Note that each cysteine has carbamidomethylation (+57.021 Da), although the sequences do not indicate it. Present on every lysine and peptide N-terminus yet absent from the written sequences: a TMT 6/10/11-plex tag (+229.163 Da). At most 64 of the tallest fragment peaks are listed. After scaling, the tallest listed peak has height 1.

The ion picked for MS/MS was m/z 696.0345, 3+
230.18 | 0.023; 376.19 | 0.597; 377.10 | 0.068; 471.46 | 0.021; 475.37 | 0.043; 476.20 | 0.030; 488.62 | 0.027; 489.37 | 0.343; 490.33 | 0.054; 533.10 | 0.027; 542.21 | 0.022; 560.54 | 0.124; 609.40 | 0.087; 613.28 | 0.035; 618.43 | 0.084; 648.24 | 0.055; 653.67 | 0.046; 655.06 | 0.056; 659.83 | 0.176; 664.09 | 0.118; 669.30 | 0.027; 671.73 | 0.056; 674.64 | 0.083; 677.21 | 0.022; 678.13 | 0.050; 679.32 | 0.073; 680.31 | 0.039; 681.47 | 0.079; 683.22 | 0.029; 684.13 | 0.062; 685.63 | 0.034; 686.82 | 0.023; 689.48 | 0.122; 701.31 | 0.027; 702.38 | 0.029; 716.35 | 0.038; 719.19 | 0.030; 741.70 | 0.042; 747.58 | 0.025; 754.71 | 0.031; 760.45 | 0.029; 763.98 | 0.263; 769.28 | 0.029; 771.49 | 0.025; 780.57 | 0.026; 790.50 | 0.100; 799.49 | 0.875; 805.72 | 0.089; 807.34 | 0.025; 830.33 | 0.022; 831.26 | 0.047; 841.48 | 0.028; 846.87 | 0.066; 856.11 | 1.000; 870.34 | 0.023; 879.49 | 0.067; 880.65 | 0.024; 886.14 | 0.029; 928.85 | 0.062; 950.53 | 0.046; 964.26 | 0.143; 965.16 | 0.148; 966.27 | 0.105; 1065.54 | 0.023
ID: TQGYTVADCTAEAIK
Probability correct: 99%
Runners-up: n/a
Modified residues: only the fixed ones | Formula: C84[13C]8H150N20[15N]2O30S | Precursor mass error: -0.1 ppm | Bond coverage: 10 of 14 | Measured neutral mass: 2085.082 Da | Stretches of unproven order: T1-Y4, T5-V6
Fragment annotation:
y1	376.19
y1 13C	377.10
y2	489.37
y2 13C	490.33
y3 or y8-NH3^2+	560.54
b9^2+	613.28
b10^2+	664.09
b4	679.32
b4 13C	680.31
y4	689.48
y5	760.45
b12^2+	763.98
b13-H2O^2+	790.50
b13^2+	799.49
y13-H2O^2+ or y13-NH3^2+	805.72
b14^2+	856.11
b6	879.49
b6 13C	880.65
b7	950.53
b8	1065.54

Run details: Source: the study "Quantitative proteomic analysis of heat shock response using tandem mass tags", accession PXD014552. The material is from Saccharomyces cerevisiae. Yeast proteome changes during the heat shock response were quantified with TMT 2-plex labelling to assess the precision of peptide-level quantitation using multinotch MS3. Each labelled mix combines two conditions, was fractionated by basic-pH reversed-phase chromatography, and was analysed as a series of fractions; three such experiments were run. Conditions of this sample: run type: fraction series; method: TMT 2-plex, multinotch SPS-MS3, Orbitrap Fusion; fraction: super-fraction 10. Fragment tolerance: 0.5 m/z.